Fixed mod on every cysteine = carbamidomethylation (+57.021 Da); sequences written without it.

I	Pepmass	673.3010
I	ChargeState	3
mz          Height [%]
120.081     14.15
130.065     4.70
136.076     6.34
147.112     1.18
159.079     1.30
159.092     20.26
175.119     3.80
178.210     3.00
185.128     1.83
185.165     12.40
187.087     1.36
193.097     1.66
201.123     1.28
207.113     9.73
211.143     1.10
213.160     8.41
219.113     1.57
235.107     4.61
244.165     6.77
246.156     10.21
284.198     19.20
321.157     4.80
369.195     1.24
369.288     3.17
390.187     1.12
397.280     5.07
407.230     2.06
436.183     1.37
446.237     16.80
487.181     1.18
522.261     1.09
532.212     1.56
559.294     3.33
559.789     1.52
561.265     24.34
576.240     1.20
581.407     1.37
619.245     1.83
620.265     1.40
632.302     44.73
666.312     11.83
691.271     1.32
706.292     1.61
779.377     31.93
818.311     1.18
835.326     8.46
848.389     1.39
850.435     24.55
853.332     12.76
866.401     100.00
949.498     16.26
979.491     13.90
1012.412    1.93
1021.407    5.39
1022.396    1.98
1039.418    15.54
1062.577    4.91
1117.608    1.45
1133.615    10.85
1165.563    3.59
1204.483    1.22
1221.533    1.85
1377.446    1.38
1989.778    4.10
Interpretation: AGGYSGGSSEWISFADAEAR
Posterior probability: 99%
Calculated mass: 2016.8813 Da; Error: -0.1 ppm; Backbone bonds with an ion: 10 of 19; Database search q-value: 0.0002; From protein: Replication protein A subunit (LOC113498438, A0A7E5W1Q7); Protein's organism: Trichoplusia ni; Precursor neutral mass: 2016.881 Da; Stretches of unproven order: A1-S5, G6-E10, A17-E18
Marked peaks:
imm. F	120.081
imm. Y	136.076
imm. W	159.092
y(1)	175.119
internal-IS	201.123
internal-SF-CO	207.113
internal-FA	219.113
internal-SF	235.107
y(2)	246.156
y(7)^2+	390.187
b(5)	436.183
y(4)	446.237
b(7)-H2O	532.212
y(5)	561.265
b(8)-H2O	619.245
y(6)	632.302
y(7)	779.377
b(10)-H2O	835.326
y(8)-H2O	848.389
b(10)	853.332
y(8)	866.401
y(9)	979.491
b(11)-H2O	1021.407
b(11)	1039.418
y(10)	1165.563
b(13)-H2O	1221.533

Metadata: The study covers Spodoptera frugiperda and Trichoplusia ni. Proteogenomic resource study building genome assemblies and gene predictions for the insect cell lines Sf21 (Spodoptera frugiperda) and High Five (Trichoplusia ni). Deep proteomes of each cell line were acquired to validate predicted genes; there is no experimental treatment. Recorded for this sample: strain: High Five; material: cells; extract: tryptic peptides, high pH reversed-phase prefractionated; method: MaxQuant Andromeda peak list, HCD FTMS. The digest was prepared with trypsin. Fragment m/z values are singly charged equivalents where a charge could be assigned, and as recorded otherwise.